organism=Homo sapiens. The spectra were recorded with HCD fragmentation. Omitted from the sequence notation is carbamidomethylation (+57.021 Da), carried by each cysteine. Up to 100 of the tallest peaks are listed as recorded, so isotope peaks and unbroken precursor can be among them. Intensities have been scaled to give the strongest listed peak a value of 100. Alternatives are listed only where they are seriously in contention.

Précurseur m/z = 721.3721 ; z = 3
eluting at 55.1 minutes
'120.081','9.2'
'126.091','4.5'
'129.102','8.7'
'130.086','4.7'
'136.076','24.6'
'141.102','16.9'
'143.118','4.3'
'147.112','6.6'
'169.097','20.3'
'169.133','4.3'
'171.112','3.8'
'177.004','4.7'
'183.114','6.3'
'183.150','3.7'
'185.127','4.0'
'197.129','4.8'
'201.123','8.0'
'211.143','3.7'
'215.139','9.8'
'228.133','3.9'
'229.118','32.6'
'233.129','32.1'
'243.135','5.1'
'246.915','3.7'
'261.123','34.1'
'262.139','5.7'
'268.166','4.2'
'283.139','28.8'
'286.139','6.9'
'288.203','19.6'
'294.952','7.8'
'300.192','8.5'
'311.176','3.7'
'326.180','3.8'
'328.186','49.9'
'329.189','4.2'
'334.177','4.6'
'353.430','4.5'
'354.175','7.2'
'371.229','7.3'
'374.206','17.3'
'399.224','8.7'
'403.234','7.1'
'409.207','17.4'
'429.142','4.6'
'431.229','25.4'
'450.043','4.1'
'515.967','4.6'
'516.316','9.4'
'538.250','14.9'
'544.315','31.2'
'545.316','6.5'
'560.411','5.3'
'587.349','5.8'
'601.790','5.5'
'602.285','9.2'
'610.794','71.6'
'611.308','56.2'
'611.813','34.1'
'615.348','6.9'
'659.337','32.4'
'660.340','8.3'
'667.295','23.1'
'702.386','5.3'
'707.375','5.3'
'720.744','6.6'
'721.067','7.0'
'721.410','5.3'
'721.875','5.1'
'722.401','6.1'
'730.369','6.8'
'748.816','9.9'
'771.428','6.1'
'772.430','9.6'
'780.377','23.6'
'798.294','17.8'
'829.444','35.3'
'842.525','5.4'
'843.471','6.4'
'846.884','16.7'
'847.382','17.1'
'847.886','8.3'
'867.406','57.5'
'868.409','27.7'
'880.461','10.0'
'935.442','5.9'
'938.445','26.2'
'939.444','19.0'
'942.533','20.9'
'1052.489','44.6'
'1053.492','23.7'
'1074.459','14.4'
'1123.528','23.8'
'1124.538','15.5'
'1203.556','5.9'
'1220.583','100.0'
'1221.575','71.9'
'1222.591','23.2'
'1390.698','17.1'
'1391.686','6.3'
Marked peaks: 120.081 [imm. F], 129.102 [y1-18], 130.086 [y1-17], 136.076 [imm. Y], 141.102 [internal-AP-28], 143.118 [internal-VA-28], 147.112 [y1], 169.097 [internal-AP], 171.112 [internal-VA], 183.150 [internal-LP-28], 201.123 [a2], 211.143 [internal-LP], 215.139 [internal-LE-28], 229.118 [b2], 233.129 [internal-PY-28], 243.135 [internal-LE], 261.123 [internal-PY], 262.139 [y2], 268.166 [internal-VAP], 283.139 [internal-PAN], 286.139 [internal-DVA], 300.192 [a3], 328.186 [b3], 329.189 [b3 isotope], 334.177 [internal-YIG], 354.175 [internal-PANA], 371.229 [a4], 374.206 [internal-PYI], 399.224 [b4], 409.207 [y3], 431.229 [internal-VAPY], 538.250 [y4], 544.315 [internal-PYIGL], 545.316 [internal-PYIGL isotope], 601.790 [y11-18^2+], 602.285 [y11-17^2+], 610.794 [y11^2+], 659.337 [b6], 660.340 [b6 isotope], 667.295 [y5], 772.430 [b7], 780.377 [y6], 829.444 [b8], 867.406 [y7], 868.409 [y7 isotope], 938.445 [y8], 939.444 [y8 isotope], 942.533 [b9], 1052.489 [y9], 1053.492 [y9 isotope], 1123.528 [y10], 1124.538 [y10 isotope], 1203.556 [y11-17], 1220.583 [y11], 1390.698 [y13]
Leading candidate: LDVAPYIGLPANASLEEFDK
Confidence in the match: confident, 99%
Also possible: none
Mods: none
Formula: C99H152N22O32
Calculated monoisotopic mass: 2161.0943 Da
Precursor error: +0.1 ppm
Intensity explained: 69%
Taxon: Homo sapiens